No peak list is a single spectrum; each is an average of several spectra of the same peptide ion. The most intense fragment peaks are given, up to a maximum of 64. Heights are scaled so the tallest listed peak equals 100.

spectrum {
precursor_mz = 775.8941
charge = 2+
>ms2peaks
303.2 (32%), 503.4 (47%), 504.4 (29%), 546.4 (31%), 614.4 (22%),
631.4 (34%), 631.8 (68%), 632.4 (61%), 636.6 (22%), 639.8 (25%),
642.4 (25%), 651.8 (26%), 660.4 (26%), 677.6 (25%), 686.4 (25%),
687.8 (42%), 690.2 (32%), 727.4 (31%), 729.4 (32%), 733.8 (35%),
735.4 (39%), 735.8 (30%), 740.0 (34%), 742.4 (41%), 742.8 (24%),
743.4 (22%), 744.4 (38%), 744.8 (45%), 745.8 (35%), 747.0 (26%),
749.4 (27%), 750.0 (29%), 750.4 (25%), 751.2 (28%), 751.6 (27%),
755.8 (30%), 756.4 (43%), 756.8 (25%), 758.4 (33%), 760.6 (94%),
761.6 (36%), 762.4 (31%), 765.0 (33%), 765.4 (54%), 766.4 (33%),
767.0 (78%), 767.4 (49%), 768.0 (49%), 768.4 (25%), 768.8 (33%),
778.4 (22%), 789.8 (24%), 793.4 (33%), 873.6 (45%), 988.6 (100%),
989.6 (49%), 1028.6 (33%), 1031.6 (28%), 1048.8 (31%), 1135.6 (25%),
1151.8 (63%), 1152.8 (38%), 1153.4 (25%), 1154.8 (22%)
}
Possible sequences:
#1 TGIQYDIQESLQR	secure
Mods: none
Chemical formula: C66H107N19O24
Matched intensity: 33%
Bonds covered: 8 of 12
Protein: Desmoplakin-A (dspa, A0A8M2BID5)
Residues: 1722-1734
Protein's organism: Danio rerio
Residues the ladder does not order: T1-Q4, Q12-R13
Fragment annotation: 303.2 is y2; 503.4 is y4; 546.4 is b5-NH3; 614.4 is y5-H2O; 632.4 is y5; 660.4 is b6-H2O; 760.6 is y6; 761.6 is y6 M+1; 767.0 is p-H2O 2+; 873.6 is y7; 988.6 is y8; 989.6 is y8 M+1; 1031.6 is b9-NH3; 1135.6 is b10; 1151.8 is y9; 1152.8 is y9 M+1

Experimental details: The analysed material came from Danio rerio. Fragmentation used: CID. The fragment scans are low resolution (about ±0.5 m/z).